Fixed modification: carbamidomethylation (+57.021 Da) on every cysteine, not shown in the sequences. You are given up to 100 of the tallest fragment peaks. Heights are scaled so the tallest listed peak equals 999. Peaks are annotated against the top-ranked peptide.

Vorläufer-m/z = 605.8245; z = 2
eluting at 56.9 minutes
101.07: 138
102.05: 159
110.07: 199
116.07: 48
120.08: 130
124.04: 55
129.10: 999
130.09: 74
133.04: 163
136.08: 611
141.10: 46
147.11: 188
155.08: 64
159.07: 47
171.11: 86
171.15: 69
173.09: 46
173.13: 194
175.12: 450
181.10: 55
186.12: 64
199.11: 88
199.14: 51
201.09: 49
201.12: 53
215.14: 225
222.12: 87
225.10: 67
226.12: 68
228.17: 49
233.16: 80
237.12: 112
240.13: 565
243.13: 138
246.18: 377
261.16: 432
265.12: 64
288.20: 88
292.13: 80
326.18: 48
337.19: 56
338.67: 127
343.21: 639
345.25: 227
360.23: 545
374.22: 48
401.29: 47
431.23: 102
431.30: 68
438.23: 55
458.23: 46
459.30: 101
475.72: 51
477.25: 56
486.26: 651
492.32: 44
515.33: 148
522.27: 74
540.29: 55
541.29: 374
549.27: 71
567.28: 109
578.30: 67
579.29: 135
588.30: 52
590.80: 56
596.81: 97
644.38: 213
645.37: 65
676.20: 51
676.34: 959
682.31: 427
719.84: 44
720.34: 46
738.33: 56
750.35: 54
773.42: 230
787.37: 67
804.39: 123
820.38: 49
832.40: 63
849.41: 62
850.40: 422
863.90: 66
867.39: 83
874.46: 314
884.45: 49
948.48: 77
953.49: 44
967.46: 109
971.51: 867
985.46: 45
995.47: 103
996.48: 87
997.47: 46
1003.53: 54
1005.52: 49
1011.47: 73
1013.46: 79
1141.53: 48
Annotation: 971.51 = y8 | 486.26 = y8²⁺ | 240.13 = b2 | 175.12 = y1 | 874.46 = y7 | 773.42 = y6 | 644.38 = y5 | 102.05 = E immonium | 515.33 = y4 | 101.07 = Q immonium | 567.28 = b5 | 288.20 = y2 | 222.12 = b2-H2O | 477.25 = y8-H2O²⁺ | 337.19 = b3 | 438.23 = b4 | 401.29 = y3
Possible identities:
1. [Gln->pyro-Glu]-QKPTEENLIR (0.99)
PTMs: cyclisation to pyroglutamate on the N-terminus; Molecular formula: C52H87N15O18; Calculated monoisotopic mass: 1209.6354 Da; Precursor mass error: -0.7 ppm; Cleavages seen: 8 of 9; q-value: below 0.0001; Residues whose order the peaks leave open: Q1-K2
Likely also present: SHAGTLDPAYQPGPYSR/3 at m/z 606.29, with 225.10 = b2 | 522.27 = y4 | 579.29 = y5 | 676.34 = y6 | 682.31 = b7 | 850.40 = b9 | 1141.53 = b11

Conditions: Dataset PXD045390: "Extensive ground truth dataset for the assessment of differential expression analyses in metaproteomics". enzyme=trypsin. MS2 spectra: HCD, acquired on Orbitrap Exploris 480.